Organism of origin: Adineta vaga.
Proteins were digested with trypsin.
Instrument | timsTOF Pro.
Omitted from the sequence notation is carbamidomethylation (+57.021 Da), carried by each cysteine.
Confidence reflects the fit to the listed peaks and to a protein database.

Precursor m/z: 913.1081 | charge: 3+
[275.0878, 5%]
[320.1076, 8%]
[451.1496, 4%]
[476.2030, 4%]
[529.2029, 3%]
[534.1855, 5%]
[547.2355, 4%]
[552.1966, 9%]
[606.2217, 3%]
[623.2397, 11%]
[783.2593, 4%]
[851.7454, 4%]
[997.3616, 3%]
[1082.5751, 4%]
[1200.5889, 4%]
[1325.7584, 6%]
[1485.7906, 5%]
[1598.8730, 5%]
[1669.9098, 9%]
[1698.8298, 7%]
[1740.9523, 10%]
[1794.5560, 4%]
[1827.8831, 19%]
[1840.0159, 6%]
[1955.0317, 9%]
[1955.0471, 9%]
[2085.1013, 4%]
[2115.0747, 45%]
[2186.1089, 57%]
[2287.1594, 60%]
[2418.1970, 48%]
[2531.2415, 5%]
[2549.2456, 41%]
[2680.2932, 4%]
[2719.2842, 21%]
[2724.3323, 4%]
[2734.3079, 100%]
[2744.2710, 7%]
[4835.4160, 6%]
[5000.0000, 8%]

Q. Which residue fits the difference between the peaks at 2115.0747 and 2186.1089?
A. The gap comes to 71.0342. The residue that fits is alanine (A), residue mass 71.0371.

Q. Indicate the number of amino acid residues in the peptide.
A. 24 amino acid residues.

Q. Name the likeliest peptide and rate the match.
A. GMMMTACDVAAICKPWEIQQVVAK (confident)

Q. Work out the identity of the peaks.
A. {"320.1076": "b3", "451.1496": "b4", "534.1855": "b5-H2O", "552.1966": "b5", "623.2397": "b6", "783.2593": "b7", "997.3616": "b9", "1200.5889": "y21-H2O^2", "1325.7584": "y11", "1485.7906": "y12", "1598.8730": "y13", "1669.9098": "y14", "1740.9523": "y15", "1840.0159": "y16", "1955.0471": "y17", "2115.0747": "y18", "2186.1089": "y19", "2287.1594": "y20", "2418.1970": "y21", "2531.2415": "y22-H2O", "2549.2456": "y22", "2680.2932": "y23"}

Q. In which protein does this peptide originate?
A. Phosphodiesterase (EDS130_LOCUS12769, A0A814DZZ4, Adineta ricciae), residues 543 to 566 (other genes whose proteins hold it: 7).

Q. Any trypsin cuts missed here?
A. None.

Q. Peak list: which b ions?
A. b3, b4, b5, b6, b7 and b9.